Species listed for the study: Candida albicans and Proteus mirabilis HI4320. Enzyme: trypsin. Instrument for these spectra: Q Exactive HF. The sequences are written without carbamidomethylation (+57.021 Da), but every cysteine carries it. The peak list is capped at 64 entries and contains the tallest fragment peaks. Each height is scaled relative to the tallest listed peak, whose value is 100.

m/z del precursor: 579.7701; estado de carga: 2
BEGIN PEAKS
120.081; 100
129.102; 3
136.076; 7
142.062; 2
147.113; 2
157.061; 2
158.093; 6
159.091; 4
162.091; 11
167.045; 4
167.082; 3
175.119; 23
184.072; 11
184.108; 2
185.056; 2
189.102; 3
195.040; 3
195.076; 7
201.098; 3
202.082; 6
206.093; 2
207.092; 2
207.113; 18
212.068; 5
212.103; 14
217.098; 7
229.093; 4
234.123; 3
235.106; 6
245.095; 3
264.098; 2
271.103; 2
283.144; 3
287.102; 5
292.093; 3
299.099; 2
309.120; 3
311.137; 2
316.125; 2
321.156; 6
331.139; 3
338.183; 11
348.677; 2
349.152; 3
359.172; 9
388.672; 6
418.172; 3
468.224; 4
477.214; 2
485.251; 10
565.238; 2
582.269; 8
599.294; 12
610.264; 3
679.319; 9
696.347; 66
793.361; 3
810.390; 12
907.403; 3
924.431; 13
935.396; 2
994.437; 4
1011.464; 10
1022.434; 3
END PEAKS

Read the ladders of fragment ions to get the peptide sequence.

With a charge of 2+, the precursor at m/z 579.7701 amounts to 1157.526 Da as a neutral molecule.

Take water plus a proton (19.018) as the start and read the y series from the C-terminus:
y1 175.119: +156.101 = R
y2 338.183: +163.064 = Y
y3 485.251: +147.068 = F
y4 599.294: +114.043 = N
y5 696.347: +97.053 = P
y6 810.390: +114.043 = N
y7 924.431: +114.041 = N
y8 1011.464: +87.033 = S
MH+ exceeds the last y ion by 147.07, corresponding to F

Take a proton (1.007) as the start and read the b series from the N-terminus:
b2 235.106: +234.099 = a gap that could be A + Y, or F + S, or H + P
b3 349.152: +114.046 = N

matched_peptide = FSNNPNFYR; calculated_mass = 1157.525 Da.

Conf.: near certain, 99%
What each peak is: 175.12 -> y1, 338.18 -> y2, 485.25 -> y3, 599.29 -> y4, 696.35 -> y5, 348.68 -> y5++, 810.39 -> y6, 924.43 -> y7, 1011.46 -> y8, 235.11 -> b2, 349.15 -> b3, 158.09 -> y1-NH3, 468.22 -> y3-NH3, 582.27 -> y4-NH3, 679.32 -> y5-NH3, 793.36 -> y6-NH3, 907.40 -> y7-NH3, 994.44 -> y8-NH3, 217.10 -> b2-H2O, 331.14 -> b3-H2O, 207.11 -> a2, 321.16 -> a3, 184.07 -> SN-H2O internal, 184.11 -> NP-CO internal, 201.10 -> NN-CO internal, 202.08 -> SN internal, 212.10 -> NP internal, 229.09 -> NN internal, 283.14 -> FY-CO internal, 311.14 -> FY internal, 316.13 -> SNN internal, 359.17 -> PNF internal, 120.08 -> immonium F, 136.08 -> immonium Y